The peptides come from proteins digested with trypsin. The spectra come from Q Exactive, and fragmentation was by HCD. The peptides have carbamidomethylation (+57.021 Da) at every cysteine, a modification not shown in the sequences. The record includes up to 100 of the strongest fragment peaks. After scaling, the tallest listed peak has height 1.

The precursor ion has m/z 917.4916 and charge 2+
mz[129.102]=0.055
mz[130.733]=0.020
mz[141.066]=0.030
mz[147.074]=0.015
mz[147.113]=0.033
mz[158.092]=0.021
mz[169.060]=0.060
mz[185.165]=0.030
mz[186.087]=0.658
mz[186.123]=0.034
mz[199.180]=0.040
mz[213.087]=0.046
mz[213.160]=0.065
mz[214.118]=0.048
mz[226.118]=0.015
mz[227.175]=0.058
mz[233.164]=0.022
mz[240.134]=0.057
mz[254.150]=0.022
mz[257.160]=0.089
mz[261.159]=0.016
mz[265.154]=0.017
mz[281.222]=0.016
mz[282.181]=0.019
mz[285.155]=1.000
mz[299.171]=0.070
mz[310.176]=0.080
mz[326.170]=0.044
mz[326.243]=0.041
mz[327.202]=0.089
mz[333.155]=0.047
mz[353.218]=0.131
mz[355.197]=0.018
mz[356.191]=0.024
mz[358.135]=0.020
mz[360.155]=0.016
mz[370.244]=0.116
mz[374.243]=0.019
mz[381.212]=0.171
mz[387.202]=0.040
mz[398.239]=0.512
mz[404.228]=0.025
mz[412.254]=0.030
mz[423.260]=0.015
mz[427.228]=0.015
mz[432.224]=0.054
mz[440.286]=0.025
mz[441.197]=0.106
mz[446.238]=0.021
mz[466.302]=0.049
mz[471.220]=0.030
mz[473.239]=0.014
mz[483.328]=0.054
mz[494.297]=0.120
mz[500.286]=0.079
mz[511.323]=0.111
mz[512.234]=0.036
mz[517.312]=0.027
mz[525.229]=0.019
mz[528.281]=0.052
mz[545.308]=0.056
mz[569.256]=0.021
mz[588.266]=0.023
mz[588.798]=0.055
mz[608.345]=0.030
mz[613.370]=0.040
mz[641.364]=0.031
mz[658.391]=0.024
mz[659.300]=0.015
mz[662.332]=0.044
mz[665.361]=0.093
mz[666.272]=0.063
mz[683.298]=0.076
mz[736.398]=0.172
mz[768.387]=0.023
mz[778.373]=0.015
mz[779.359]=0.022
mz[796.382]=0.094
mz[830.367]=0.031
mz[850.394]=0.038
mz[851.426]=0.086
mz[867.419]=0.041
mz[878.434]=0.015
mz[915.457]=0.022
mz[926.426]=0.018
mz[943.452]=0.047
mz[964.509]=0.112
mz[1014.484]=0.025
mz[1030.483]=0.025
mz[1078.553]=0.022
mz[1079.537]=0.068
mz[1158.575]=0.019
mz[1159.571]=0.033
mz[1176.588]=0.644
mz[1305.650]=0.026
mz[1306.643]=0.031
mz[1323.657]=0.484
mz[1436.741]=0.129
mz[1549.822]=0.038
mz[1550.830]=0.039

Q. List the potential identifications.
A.
1) ANVLIFPDLDAGNIAYK	0.99

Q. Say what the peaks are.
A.
147.113: y1
310.176: y2
381.212: y3
494.297: y4
608.345: y5
665.361: y6
736.398: y7
851.426: y8
964.509: y9
1079.537: y10
1176.588: y11
588.798: y11++
1323.657: y12
662.332: y12++
1436.741: y13
1549.822: y14
186.087: b2
285.155: b3
398.239: b4
511.323: b5
658.391: b6
129.102: y1-H2O
1158.575: y11-H2O
1159.571: y11-NH3
1305.650: y12-H2O
169.060: b2-NH3
641.364: b6-NH3
158.092: a2
257.160: a3
370.244: a4
483.328: a5
185.165: internal VL-CO
186.123: internal NV-CO
199.180: internal LI-CO
213.087: internal PD
213.160: internal VL
214.118: internal NV
227.175: internal LI
233.164: internal IF-CO
261.159: internal IF
299.171: internal NIA
326.170: internal PDL
326.243: internal VLI
327.202: internal NVL
356.191: internal AGNI
358.135: internal DAGN
360.155: internal FPD
374.243: internal LIF
440.286: internal NVLI
441.197: internal PDLD
473.239: internal IFPD
512.234: internal PDLDA
569.256: internal PDLDAG
1306.643: y12-H2O isotope
1550.830: y14 isotope